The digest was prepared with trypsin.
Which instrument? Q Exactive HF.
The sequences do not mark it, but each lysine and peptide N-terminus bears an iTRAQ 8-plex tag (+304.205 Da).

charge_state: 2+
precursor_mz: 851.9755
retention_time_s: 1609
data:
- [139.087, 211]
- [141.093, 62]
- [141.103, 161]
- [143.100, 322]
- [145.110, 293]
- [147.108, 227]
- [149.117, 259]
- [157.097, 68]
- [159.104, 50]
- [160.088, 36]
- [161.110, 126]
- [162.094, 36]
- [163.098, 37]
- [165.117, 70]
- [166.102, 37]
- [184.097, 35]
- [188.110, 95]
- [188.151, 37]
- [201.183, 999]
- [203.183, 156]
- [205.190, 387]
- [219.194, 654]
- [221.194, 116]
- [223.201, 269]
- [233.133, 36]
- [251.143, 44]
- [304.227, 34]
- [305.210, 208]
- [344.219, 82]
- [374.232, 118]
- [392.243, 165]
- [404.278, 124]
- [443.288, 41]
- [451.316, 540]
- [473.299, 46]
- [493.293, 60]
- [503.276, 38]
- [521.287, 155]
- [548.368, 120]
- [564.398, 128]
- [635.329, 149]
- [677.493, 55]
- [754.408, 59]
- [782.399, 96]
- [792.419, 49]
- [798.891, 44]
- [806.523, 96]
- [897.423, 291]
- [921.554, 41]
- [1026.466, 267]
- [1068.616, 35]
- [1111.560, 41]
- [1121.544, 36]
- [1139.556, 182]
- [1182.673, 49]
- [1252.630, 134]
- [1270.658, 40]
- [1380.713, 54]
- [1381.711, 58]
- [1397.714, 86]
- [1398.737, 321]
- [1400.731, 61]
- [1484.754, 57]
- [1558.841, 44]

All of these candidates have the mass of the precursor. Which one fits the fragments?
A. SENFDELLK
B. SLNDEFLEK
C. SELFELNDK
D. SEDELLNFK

Answer: A
Matched b and y ions stand at 15 for A, 3 for B, 5 for C and 5 for D.

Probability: 99%
Identified fragments: 451.316 (y1) | 564.398 (y2) | 677.493 (y3) | 806.523 (y4) | 921.554 (y5) | 1068.616 (y6) | 1182.673 (y7) | 392.243 (b1) | 521.287 (b2) | 635.329 (b3) | 782.399 (b4) | 897.423 (b5) | 1026.466 (b6) | 1139.556 (b7) | 1252.630 (b8) | 503.276 (b2-H2O) | 1121.544 (b7-H2O) | 493.293 (a2) | 754.408 (a4) | 1111.560 (a7) | 305.210 (whole tag)